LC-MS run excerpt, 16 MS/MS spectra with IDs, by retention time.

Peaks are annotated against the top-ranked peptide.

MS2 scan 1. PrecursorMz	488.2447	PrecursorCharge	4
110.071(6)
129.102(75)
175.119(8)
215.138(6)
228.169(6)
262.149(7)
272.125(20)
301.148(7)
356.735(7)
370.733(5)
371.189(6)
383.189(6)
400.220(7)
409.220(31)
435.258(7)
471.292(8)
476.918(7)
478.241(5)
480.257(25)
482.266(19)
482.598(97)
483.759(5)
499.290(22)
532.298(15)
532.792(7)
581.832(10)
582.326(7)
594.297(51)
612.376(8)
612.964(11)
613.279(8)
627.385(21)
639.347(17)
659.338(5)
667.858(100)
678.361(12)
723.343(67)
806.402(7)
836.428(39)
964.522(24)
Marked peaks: 175.119 y(1); 478.241 y(4); 678.361 y(6); 612.964 y(16)³⁺; 215.138 b(2); 110.071 immonium H
Best match: ITDTSFRDAHQSLMATR, probability 90%
Calculated monoisotopic mass: 1948.9425 Da; Explained intensity: 6%; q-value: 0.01; Protein match: Pyruvate carboxylase subunit B (pycB, Q6M0D1); Taxon: Methanococcus maripaludis
Looks chimeric with: KGDVVKIENAFSR/3 at m/z 488.27, with 262.149 y(2); 400.220 b(4); 409.220 y(3); 480.257 y(4); 499.290 b(5); 594.297 y(5); 627.385 b(6); 723.343 y(6); 836.428 y(7); 964.522 y(8)

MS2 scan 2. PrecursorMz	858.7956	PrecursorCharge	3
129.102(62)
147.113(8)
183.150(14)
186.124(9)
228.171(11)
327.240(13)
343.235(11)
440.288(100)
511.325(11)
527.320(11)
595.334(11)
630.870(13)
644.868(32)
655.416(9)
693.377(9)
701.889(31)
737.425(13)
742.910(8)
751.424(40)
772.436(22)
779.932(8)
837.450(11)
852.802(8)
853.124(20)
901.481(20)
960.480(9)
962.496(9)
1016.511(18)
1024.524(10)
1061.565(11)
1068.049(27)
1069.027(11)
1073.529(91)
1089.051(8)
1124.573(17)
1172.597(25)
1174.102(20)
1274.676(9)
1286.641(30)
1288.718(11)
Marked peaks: 147.113 y(1); 343.235 y(3); 440.288 y(4); 511.325 y(5); 772.436 y(8); 901.481 y(9); 1016.511 y(10); 1073.529 y(11); 1172.597 y(12); 1286.641 y(13); 960.480 y(19)²⁺; 1024.524 y(20)²⁺; 1089.051 y(21)²⁺; 1124.573 y(22)²⁺; 1174.102 y(23)²⁺; 228.171 b(2); 327.240 b(3); 527.320 b(5); 655.416 b(6); 595.334 b(11)²⁺; 1288.718 b(12); 644.868 b(12)²⁺; 701.889 b(13)²⁺; 751.424 b(14)²⁺; 779.932 b(15)²⁺; 837.450 b(16)²⁺; 1068.049 b(21)²⁺; 129.102 y(1)-H2O; 693.377 b(13)-NH3²⁺; 742.910 b(14)-NH3²⁺; 853.124 parent-NH3³⁺; 186.124 internal GK
Best match: KVVAEKYGKDAVNVGDEGGFAPPVK, probability 99%
Calculated monoisotopic mass: 2573.3490 Da; Explained intensity: 89%; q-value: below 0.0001; Protein match: Enolase (eno, Q6M075); Taxon: Methanococcus maripaludis

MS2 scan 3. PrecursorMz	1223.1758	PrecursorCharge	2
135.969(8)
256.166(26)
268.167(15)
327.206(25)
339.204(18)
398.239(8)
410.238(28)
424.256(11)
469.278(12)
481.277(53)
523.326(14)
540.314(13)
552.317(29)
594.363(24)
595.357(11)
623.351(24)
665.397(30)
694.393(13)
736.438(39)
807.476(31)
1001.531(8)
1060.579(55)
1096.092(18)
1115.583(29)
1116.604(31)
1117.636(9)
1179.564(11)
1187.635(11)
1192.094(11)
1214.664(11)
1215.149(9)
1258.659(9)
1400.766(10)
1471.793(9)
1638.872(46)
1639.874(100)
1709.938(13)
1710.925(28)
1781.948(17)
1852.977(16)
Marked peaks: 1115.583 y(9); 1638.872 y(16); 256.166 b(3); 327.206 b(4); 424.256 b(5); 523.326 b(6); 594.363 b(7); 665.397 b(8); 736.438 b(9); 807.476 b(10); 1117.636 b(14); 1001.531 y(8)-NH3; 1214.664 parent-NH3²⁺; 268.167 internal APV; 339.204 internal APVA; 410.238 internal PVAAA; 481.277 internal PVAAAA
Best match: AAIAPVAAAAPAAAAAAPVEEKKEEK, probability 90%
Calculated monoisotopic mass: 2444.3275 Da; Explained intensity: 47%; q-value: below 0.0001; Protein match: Large ribosomal subunit protein P1 (P1, Q6M0L2); Taxon: Methanococcus maripaludis

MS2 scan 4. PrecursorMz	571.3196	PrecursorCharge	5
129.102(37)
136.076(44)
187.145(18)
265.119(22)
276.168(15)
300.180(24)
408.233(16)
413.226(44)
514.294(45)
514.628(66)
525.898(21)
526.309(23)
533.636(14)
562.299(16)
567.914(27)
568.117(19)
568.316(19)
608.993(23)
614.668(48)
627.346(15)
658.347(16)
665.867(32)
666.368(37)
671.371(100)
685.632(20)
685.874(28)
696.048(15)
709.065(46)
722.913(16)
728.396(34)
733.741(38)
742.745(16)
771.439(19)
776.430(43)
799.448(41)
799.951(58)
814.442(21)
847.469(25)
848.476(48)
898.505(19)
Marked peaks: 276.168 y(2); 413.226 y(3); 526.309 y(4); 614.668 y(15)³⁺; 671.371 y(17)³⁺; 709.065 y(18)³⁺; 742.745 y(19)³⁺; 627.346 b(5); 728.396 b(6); 898.505 b(8); 658.347 b(17)³⁺; 696.048 b(18)³⁺; 733.741 b(19)³⁺; 776.430 b(20)³⁺; 567.914 parent-NH3⁵⁺; 568.117 parent-NH3⁵⁺+i; 568.316 parent-NH3⁵⁺+2i
Best match: LDREITIGIPDRHGRNEILQIHTR, probability 90%
Calculated monoisotopic mass: 2851.5529 Da; Explained intensity: 44%; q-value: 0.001; Protein match: CDC48 cell division cycle protein family member (MMP0176, Q6M0U2); Taxon: Methanococcus maripaludis

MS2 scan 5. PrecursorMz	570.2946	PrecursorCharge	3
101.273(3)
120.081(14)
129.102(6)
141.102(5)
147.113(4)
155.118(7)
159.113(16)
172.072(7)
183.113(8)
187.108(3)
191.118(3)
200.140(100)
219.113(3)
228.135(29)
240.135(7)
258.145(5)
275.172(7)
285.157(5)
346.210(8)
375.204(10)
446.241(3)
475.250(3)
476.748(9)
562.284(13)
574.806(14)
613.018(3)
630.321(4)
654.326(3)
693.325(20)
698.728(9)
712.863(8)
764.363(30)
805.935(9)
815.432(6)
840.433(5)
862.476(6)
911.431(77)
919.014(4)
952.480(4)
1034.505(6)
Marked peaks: 147.113 y(1); 275.172 y(3); 815.432 y(9); 952.480 y(10); 476.748 y(10)²⁺; 574.806 y(12)²⁺; 712.863 y(14)²⁺; 172.072 b(2); 285.157 b(3); 129.102 y(1)-H2O; 187.108 y(2)-NH3; 258.145 y(3)-NH3; 630.321 y(13)-H2O²⁺; 120.081 immonium F
Best match: NGLFEPVHGSAPDIAGK, probability 90%
Calculated monoisotopic mass: 1707.8580 Da; Explained intensity: 19%; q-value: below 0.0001; Protein match: 2-oxosuberate synthase, last step (aksF, Q6LYV7); Taxon: Methanococcus maripaludis
Looks chimeric with: NIFAMSEAQK/2 at m/z 569.78, with 228.135 b(2); 346.210 y(3); 375.204 b(3); 446.241 b(4); 475.250 y(4); 562.284 y(5); 693.325 y(6); 764.363 y(7); 911.431 y(8)

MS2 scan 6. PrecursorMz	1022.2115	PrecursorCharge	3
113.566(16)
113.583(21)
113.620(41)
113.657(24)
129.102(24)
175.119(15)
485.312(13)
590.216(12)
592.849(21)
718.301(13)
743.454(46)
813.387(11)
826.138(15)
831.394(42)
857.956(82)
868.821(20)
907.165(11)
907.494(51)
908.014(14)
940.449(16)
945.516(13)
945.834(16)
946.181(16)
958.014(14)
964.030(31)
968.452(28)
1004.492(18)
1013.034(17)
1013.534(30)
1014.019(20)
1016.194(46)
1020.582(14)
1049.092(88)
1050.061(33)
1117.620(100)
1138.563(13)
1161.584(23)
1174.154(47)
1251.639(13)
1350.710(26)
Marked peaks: 175.119 y(1); 743.454 y(7); 592.849 y(11)²⁺; 857.956 y(17)²⁺; 907.494 y(18)²⁺; 964.030 y(19)²⁺; 1020.582 y(20)²⁺; 1049.092 y(21)²⁺; 1117.620 y(22)²⁺; 1174.154 y(23)²⁺; 907.165 y(26)³⁺; 590.216 b(5); 718.301 b(6); 831.394 b(7); 968.452 b(8); 1138.563 b(10); 1251.639 b(11); 1350.710 b(12); 1161.584 b(22)²⁺; 813.387 b(7)-H2O; 1016.194 parent-H2O³⁺
Best match: MVDDEKLHGILVPGGFGDRGIDGKVNAVR, probability 90%
Calculated monoisotopic mass: 3063.5924 Da; Explained intensity: 66%; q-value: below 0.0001; Protein match: CTP synthase (pyrG, Q6LYU4); Taxon: Methanococcus maripaludis

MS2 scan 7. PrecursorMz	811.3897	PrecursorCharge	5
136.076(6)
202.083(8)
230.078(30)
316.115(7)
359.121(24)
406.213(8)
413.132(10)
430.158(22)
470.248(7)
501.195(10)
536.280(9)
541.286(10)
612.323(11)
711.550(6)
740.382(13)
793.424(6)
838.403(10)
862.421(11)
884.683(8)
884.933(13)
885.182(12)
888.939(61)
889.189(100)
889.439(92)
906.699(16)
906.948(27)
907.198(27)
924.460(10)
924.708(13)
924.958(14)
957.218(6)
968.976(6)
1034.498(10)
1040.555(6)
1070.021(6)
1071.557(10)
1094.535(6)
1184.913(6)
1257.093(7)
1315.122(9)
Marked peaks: 470.248 y(4); 541.286 y(5); 612.323 y(6); 740.382 y(7); 406.213 y(8)²⁺; 862.421 y(17)²⁺; 968.976 y(19)²⁺; 1034.498 y(20)²⁺; 1070.021 y(21)²⁺; 1257.093 y(24)²⁺; 838.403 y(24)³⁺; 1184.913 y(33)³⁺; 230.078 b(2); 359.121 b(3); 430.158 b(4); 501.195 b(5); 413.132 b(4)-NH3; 202.083 a(2); 316.115 internal DEA; 136.076 immonium Y
Best match: NDEAAPLELRGPNYPNYAMNVGHQGEYAGIAQAAHSAR, probability 90%
Calculated monoisotopic mass: 4051.8984 Da; Explained intensity: 33%; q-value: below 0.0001; Protein match: Methyl-coenzyme M reductase subunit alpha (mcrA, Q6LWZ5); Taxon: Methanococcus maripaludis

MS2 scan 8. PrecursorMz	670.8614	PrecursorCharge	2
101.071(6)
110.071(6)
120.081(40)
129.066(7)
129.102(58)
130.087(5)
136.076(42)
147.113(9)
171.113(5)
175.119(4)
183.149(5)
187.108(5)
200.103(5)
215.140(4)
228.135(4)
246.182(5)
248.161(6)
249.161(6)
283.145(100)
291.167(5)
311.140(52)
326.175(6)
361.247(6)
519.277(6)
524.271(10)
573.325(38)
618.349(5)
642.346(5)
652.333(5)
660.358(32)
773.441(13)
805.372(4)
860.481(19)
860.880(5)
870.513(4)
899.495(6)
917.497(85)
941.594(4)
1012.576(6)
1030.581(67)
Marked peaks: 147.113 y(1); 248.161 y(2); 361.247 y(3); 573.325 y(5); 660.358 y(6); 773.441 y(7); 860.481 y(8); 917.497 y(9); 1030.581 y(10); 311.140 b(2); 129.102 y(1)-H2O; 130.087 y(1)-NH3; 642.346 y(6)-H2O; 1012.576 y(10)-H2O; 283.145 a(2); 171.113 internal LG; 215.140 internal IT; 326.175 internal PDI; 120.081 immonium F; 136.076 immonium Y
Best match: FYLGSLSPDITK, probability 99%
Calculated monoisotopic mass: 1339.7024 Da; Explained intensity: 85%; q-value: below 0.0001; Protein match: Uncharacterized protein (MMP1021, Q6LYH0); Taxon: Methanococcus maripaludis

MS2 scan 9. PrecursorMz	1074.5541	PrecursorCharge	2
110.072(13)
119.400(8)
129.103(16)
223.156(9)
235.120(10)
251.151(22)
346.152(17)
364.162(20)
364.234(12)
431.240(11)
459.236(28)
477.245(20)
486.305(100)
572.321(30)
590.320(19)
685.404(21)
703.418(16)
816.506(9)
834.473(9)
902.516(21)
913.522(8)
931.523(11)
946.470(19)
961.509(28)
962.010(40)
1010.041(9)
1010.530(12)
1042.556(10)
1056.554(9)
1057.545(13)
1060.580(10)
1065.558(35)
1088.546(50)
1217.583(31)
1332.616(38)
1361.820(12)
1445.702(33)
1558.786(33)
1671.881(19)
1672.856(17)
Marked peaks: 486.305 y(4); 1088.546 y(10); 1217.583 y(11); 1332.616 y(12); 1445.702 y(13); 1558.786 y(14); 1671.881 y(15); 961.509 y(17)²⁺; 1010.041 y(18)²⁺; 364.162 b(3); 477.245 b(4); 590.320 b(5); 703.418 b(6); 816.506 b(7); 931.523 b(8); 1060.580 b(9); 346.152 b(3)-H2O; 459.236 b(4)-H2O; 572.321 b(5)-H2O; 685.404 b(6)-H2O; 913.522 b(8)-H2O; 1042.556 b(9)-H2O; 1065.558 parent-H2O²⁺; 223.156 internal HL-CO; 235.120 internal PH; 251.151 internal HL; 364.234 internal HLI; 110.072 immonium H; 962.010 y(17)²⁺+i
Best match: EPHLILLDEPTGTMDPITR, probability 99%
Calculated monoisotopic mass: 2147.0933 Da; Explained intensity: 83%; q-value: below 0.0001; Protein match: Methyl coenzyme M reductase, component A2 (atwA, Q6LZK7); Taxon: Methanococcus maripaludis

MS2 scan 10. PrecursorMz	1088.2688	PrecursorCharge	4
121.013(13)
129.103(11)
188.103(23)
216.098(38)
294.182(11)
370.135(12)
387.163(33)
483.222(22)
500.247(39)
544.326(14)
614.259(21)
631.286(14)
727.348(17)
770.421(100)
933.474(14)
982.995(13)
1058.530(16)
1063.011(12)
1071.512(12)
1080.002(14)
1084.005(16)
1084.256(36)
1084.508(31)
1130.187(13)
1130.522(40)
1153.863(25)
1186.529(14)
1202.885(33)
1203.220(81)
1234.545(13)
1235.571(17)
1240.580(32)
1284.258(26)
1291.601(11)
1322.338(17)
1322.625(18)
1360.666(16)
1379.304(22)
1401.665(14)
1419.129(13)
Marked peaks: 294.182 y(2); 544.326 y(4); 770.421 y(6); 1071.512 y(9); 1186.529 y(10); 1401.665 y(12); 1063.011 y(18)²⁺; 1234.545 y(21)²⁺; 1130.187 y(29)³⁺; 1153.863 y(30)³⁺; 1202.885 y(31)³⁺; 1240.580 y(32)³⁺; 1284.258 y(33)³⁺; 216.098 b(2); 387.163 b(4); 500.247 b(5); 631.286 b(6); 129.103 y(1)-H2O; 370.135 b(4)-NH3; 483.222 b(5)-NH3; 614.259 b(6)-NH3; 727.348 b(7)-NH3; 933.474 b(17)-NH3²⁺; 188.103 a(2); 1084.005 parent-NH3⁴⁺; 1084.256 parent-NH3⁴⁺+i; 1084.508 parent-NH3⁴⁺+2i; 1130.522 y(29)³⁺+i; 1203.220 y(31)³⁺+i
Best match: NTGNLMLFAGDQKIEHLNNDFYGENISKDDADPEHLFK, probability 90%
Calculated monoisotopic mass: 4349.0335 Da; Explained intensity: 82%; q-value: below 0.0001; Protein match: fructose-bisphosphate aldolase (MMP0293, Q6M0H7); Taxon: Methanococcus maripaludis

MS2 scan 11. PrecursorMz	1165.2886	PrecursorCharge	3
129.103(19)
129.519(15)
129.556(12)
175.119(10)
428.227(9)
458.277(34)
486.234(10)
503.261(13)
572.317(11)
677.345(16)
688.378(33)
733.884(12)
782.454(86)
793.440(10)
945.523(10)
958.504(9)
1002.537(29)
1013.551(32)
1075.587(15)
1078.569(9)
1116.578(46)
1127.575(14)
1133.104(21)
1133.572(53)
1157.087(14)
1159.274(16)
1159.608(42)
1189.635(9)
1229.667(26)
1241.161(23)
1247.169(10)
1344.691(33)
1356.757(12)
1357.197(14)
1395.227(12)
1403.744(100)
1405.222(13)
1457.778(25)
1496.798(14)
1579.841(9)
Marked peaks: 175.119 y(1); 458.277 y(4); 572.317 y(5); 782.454 y(7); 945.523 y(8); 1002.537 y(9); 1116.578 y(10); 1229.667 y(11); 1344.691 y(12); 1457.778 y(13); 793.440 y(14)²⁺; 1241.161 y(23)²⁺; 1403.744 y(26)²⁺; 1078.569 y(31)³⁺; 503.261 b(5); 688.378 b(7); 1013.551 b(10); 1127.575 b(12); 677.345 b(14)²⁺; 733.884 b(15)²⁺; 1579.841 b(16); 1075.587 b(21)²⁺; 1133.104 b(22)²⁺; 1189.635 b(23)²⁺; 1405.222 b(27)²⁺; 1395.227 y(26)-NH3²⁺; 486.234 b(5)-NH3; 1159.274 parent-H2O³⁺; 1159.608 parent-NH3³⁺
Best match: IFNGAGKPLDGGPEIIAEEKLDINGYPLNPVSR, probability 99%
Calculated monoisotopic mass: 3492.8253 Da; Explained intensity: 80%; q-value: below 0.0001; Protein match: A-type ATP synthase subunit B (atpB, Q6LYE6); Taxon: Methanococcus maripaludis

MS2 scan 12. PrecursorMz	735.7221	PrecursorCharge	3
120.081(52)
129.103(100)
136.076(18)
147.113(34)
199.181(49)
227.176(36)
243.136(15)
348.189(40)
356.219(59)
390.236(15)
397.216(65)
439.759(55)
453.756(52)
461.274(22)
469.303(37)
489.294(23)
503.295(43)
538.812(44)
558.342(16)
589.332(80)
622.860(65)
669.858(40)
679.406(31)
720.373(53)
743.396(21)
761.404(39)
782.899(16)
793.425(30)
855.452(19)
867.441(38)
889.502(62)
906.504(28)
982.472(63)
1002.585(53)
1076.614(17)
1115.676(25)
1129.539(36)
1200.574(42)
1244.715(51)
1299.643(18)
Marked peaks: 147.113 y(1); 348.189 y(4); 461.274 y(5); 589.332 y(7); 720.373 y(8); 867.441 y(9); 982.472 y(10); 1129.539 y(11); 1200.574 y(12); 1299.643 y(13); 793.425 b(7); 397.216 b(7)²⁺; 906.504 b(8); 453.756 b(8)²⁺; 503.295 b(9)²⁺; 1076.614 b(10); 538.812 b(10)²⁺; 669.858 b(12)²⁺; 743.396 b(13)²⁺; 129.103 y(1)-H2O; 243.136 internal LE; 120.081 immonium F
Best match: KILEDHGIVAFDFMGAIGSGK, probability 99%
Calculated monoisotopic mass: 2204.1300 Da; Explained intensity: 58%; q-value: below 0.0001; Protein match: ATP/GTP-binding site motif A (P-loop):HypB/UreG, nucleotide-binding:Hydrogenase accessory protein HypB (MMP1520, Q6LX33); Taxon: Methanococcus maripaludis
Looks chimeric with: IIEIIKEIESGVK/2 at m/z 735.94, with 227.176 b(2); 356.219 b(3); 390.236 y(4); 469.303 b(4); 761.404 y(7); 889.502 y(8); 1002.585 y(9); 1115.676 y(10); 1244.715 y(11)

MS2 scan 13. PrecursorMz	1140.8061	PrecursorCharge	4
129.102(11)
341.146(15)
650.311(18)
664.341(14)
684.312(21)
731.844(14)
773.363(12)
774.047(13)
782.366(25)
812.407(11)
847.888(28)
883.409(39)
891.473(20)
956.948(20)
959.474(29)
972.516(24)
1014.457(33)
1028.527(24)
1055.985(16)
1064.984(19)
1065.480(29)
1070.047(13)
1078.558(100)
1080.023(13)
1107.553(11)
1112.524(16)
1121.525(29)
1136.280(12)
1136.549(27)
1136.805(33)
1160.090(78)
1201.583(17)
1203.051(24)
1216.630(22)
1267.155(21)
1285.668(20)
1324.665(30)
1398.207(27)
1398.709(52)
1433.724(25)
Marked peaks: 664.341 y(6); 891.473 y(8); 1028.527 y(9); 1285.668 y(12); 972.516 y(18)²⁺; 1078.558 y(20)²⁺; 1160.090 y(21)²⁺; 1216.630 y(22)²⁺; 1267.155 y(23)²⁺; 1324.665 y(24)²⁺; 1398.207 y(25)²⁺; 1433.724 y(26)²⁺; 684.312 b(5); 812.407 b(6); 959.474 b(7); 650.311 b(11)²⁺; 731.844 b(12)²⁺; 782.366 b(13)²⁺; 847.888 b(14)²⁺; 883.409 b(15)²⁺; 956.948 b(16)²⁺; 1014.457 b(17)²⁺; 1064.984 b(18)²⁺; 1121.525 b(19)²⁺; 1203.051 b(20)²⁺; 129.102 y(1)-H2O; 1070.047 y(20)-NH3²⁺; 773.363 b(13)-H2O²⁺; 1055.985 b(18)-H2O²⁺; 1112.524 b(19)-H2O²⁺; 1136.549 parent-NH3⁴⁺; 341.146 internal PGAD; 1065.480 b(18)²⁺+i; 1136.805 parent-NH3⁴⁺+i; 1398.709 y(25)²⁺+i
Best match: RPEWDKFPGADYTMAFDTIYPDGKTMQIGTVHNLGQNFAK, probability 90%
Calculated monoisotopic mass: 4559.1678 Da; Explained intensity: 93%; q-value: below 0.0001; Protein match: Proline--tRNA ligase (proS, Q6LZD3); Taxon: Methanococcus maripaludis

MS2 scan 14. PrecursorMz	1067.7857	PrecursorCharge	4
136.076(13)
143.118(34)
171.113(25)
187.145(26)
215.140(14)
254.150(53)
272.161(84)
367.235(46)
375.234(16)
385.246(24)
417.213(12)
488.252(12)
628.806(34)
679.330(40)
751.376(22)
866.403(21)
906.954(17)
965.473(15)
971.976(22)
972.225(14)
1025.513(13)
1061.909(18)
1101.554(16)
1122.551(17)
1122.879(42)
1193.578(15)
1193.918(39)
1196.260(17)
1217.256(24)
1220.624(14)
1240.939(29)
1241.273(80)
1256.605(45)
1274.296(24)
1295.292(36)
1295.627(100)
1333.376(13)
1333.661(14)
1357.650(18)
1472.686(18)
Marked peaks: 375.234 y(3); 751.376 y(7); 866.403 y(8); 965.473 y(9); 1256.605 y(12); 628.806 y(12)²⁺; 1357.650 y(13); 679.330 y(13)²⁺; 1472.686 y(14); 906.954 y(17)²⁺; 1101.554 y(20)²⁺; 1122.551 y(30)³⁺; 1193.578 y(32)³⁺; 1217.256 y(33)³⁺; 1240.939 y(34)³⁺; 1295.292 y(35)³⁺; 171.113 b(2); 272.161 b(3); 385.246 b(4); 1241.273 b(34)³⁺; 254.150 b(3)-H2O; 367.235 b(4)-H2O; 1333.661 b(24)-NH3²⁺; 143.118 a(2); 187.145 internal IT-CO; 215.140 internal IT; 136.076 immonium Y; 1122.879 y(30)³⁺+i; 1193.918 y(32)³⁺+i; 1295.627 y(35)³⁺+i
Best match: GITIYAANVSM[Oxidation]VHEYSGKEYLINLIDTPGHVDFGGDVTR, probability 90%
Calculated monoisotopic mass: 4267.0896 Da; Explained intensity: 86%; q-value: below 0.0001; Protein match: Elongation factor 2 (fusA, Q6LXI2); Taxon: Methanococcus maripaludis

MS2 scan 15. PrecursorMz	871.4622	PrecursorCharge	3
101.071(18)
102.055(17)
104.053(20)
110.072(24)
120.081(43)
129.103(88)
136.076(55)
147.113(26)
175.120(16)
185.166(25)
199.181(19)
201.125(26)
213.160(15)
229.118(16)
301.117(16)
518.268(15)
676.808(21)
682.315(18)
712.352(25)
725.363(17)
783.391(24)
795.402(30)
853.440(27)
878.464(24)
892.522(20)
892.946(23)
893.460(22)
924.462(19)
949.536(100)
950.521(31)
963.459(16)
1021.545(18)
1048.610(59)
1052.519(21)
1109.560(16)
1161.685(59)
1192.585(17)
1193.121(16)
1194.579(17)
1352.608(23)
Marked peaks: 147.113 y(1); 892.522 y(8); 949.536 y(9); 1048.610 y(10); 1161.685 y(11); 682.315 b(7); 795.402 b(8); 1352.608 b(14); 676.808 b(14)²⁺; 129.103 y(1)-H2O; 185.166 internal VI-CO; 201.125 internal SL; 213.160 internal VI; 229.118 internal DI; 301.117 internal GADG; 101.071 immonium Q; 102.055 immonium E; 110.072 immonium H; 120.081 immonium F
Best match: GSHAESLIEQGADGVIVGSAFVDIIK, probability 90%
Calculated monoisotopic mass: 2611.3493 Da; Explained intensity: 58%; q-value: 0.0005; Protein match: Tryptophan synthase alpha chain (trpA, Q6LYI9); Taxon: Methanococcus maripaludis

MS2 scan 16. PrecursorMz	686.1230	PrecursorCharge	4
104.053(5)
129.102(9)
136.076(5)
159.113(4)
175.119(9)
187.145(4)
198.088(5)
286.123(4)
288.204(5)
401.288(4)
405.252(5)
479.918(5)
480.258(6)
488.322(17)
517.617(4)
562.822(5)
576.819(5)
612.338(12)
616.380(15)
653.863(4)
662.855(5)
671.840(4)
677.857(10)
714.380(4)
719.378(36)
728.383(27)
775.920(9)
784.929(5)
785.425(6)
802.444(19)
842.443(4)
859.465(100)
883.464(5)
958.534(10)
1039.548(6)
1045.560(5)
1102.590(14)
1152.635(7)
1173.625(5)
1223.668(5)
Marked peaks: 175.119 y(1); 288.204 y(2); 401.288 y(3); 488.322 y(4); 616.380 y(5); 802.444 y(7); 859.465 y(8); 958.534 y(9); 1045.560 y(10); 1102.590 y(11); 1173.625 y(12); 405.252 b(3); 1039.548 b(8); 1152.635 b(9); 576.819 b(9)²⁺; 1223.668 b(10); 612.338 b(10)²⁺; 677.857 b(11)²⁺; 728.383 b(12)²⁺; 784.929 b(13)²⁺; 842.443 y(8)-NH3; 719.378 b(12)-H2O²⁺; 775.920 b(13)-H2O²⁺; 883.464 b(16)-H2O²⁺; 104.053 immonium M; 136.076 immonium Y; 785.425 b(13)²⁺+i
Best match: KLYKIDDYIAMTIAGSVGDAQSLIR, probability 99%
Calculated monoisotopic mass: 2740.4470 Da; Explained intensity: 85%; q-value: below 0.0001; Protein match: Proteasome subunit beta (psmB, Q6LZD4); Taxon: Methanococcus maripaludis

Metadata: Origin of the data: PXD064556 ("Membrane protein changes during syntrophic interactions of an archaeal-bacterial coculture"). Species listed for the study: Nitratidesulfovibrio vulgaris str. Hildenborough and Methanococcus maripaludis S2. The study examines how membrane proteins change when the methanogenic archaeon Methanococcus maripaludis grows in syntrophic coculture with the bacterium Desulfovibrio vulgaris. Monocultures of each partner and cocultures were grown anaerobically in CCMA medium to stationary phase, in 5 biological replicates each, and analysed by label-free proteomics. Experimental condition: treatment: monoculture; material: whole cells; medium: CCMA medium, anaerobic, 37 °C; time: stationary phase. Cleaved with trypsin. Instrument: Orbitrap Exploris 480 (fragmentation by HCD).